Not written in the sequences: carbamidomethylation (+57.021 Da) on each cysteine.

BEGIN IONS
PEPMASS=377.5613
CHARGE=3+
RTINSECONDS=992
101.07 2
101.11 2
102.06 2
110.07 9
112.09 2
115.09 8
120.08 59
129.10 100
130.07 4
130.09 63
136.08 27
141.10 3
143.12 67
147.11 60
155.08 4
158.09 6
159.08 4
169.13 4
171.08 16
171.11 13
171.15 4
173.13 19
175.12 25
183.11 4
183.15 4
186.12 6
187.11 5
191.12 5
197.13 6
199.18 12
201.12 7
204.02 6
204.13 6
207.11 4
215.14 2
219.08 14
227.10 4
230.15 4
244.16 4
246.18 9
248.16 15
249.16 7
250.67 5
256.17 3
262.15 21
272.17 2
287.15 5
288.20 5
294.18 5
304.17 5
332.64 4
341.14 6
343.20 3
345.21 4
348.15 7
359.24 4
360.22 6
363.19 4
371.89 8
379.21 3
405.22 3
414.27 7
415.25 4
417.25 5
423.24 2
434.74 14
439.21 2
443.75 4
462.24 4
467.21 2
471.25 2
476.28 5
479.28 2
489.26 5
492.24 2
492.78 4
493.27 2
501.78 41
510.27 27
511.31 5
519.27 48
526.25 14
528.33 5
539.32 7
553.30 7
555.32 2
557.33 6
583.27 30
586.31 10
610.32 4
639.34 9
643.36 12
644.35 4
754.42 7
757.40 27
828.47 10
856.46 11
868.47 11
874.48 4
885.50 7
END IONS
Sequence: KFRLPENVK
ID confidence: 0.99
Lower-ranked matches: none found
Chemical formula: C52H87N15O13
Calculated monoisotopic mass: 1129.6608 Da
Error: +1.1 ppm
Share of listed intensity explained: 39%
Bond coverage: 6 of 8
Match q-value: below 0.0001
Fragment assignments: 147.11 y1, 246.18 y2, 360.22 y3, 489.26 y4, 586.31 y5, 501.78 y8++, 885.50 b7, 492.78 b8++, 129.10 y1-H2O, 130.09 y1-NH3, 343.20 y3-NH3, 471.25 y4-H2O, 493.27 y8-NH3++, 415.25 b3-NH3, 528.33 b4-NH3, 754.42 b6-NH3, 868.47 b7-NH3, 434.74 b7-NH3++, 101.11 a1, 371.89 prec-NH3+++, 341.14 int. PEN, 102.06 E immonium, 120.08 F immonium

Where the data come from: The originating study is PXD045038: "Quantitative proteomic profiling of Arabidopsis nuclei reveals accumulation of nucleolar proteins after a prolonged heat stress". organism=Arabidopsis thaliana. Recorded for this sample: strain: Col-0; material: seedling nuclei; time: 15-day-old seedlings; medium: MS medium with 1% sucrose; extract: nuclear protein extract. Proteolysis: trypsin. The spectra were recorded on Q Exactive Plus.